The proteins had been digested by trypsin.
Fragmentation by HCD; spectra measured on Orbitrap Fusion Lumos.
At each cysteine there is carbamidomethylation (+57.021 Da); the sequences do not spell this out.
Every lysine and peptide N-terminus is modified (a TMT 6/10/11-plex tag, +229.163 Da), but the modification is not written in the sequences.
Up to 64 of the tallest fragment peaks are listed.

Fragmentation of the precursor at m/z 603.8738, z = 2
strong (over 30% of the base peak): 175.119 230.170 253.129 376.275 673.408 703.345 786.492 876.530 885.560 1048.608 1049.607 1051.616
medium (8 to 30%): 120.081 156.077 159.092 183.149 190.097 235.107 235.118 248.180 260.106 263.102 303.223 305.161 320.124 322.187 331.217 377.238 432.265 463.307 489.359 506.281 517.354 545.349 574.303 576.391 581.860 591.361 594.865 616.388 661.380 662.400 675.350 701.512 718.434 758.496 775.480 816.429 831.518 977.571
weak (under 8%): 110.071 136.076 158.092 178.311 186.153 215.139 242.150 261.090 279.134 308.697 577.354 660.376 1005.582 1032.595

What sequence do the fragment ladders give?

Precursor record: m/z 603.8738 | charge 2+ | neutral mass 1205.733 Da.

For the y series, read from the C-terminus and start from water plus a proton (19.018):
y1 175.119: +156.101 = R
y2 322.187: +147.068 = F
y ion 591.361: +269.174 = a gap that may be L/I + R (this step gives no order)
y ion 662.400: +71.039 = A
y ion 775.480: +113.080 = L/I
y ion 876.530: +101.050 = T
From the last y ion up to MH+: 330.21 = T with the terminal +229.16

With a proton (1.007) as the starting point, the b ladder from the N-terminus reads:
b1 331.217: +330.210 = T with the terminal +229.16
b2 432.265: +101.048 = T
b3 545.349: +113.084 = L/I
b4 616.388: +71.039 = A
b5 673.408: +57.020 = G
b6 786.492: +113.084 = L/I
b7 885.560: +99.068 = V
From the end of the b ladder to the whole peptide (MH+, less water): 303.17 = a gap that may be F + R (this step gives no order)

TTIAGLVFR matches; calculated mass 1205.733 Da. Note that the steps do not separate L from I.

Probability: 99%
Labelled peaks: 175.12 is y1, 322.19 is y2, 591.36 is y5, 662.40 is y6, 775.48 is y7, 876.53 is y8, 331.22 is b1, 432.27 is b2, 545.35 is b3, 616.39 is b4, 673.41 is b5, 786.49 is b6, 885.56 is b7, 158.09 is y1-NH3, 305.16 is y2-NH3, 303.22 is a1, 517.35 is a3, 758.50 is a6, 594.87 is precursor-H2O++, 242.15 is int(IAG), 120.08 is imm F, 230.17 is tag ion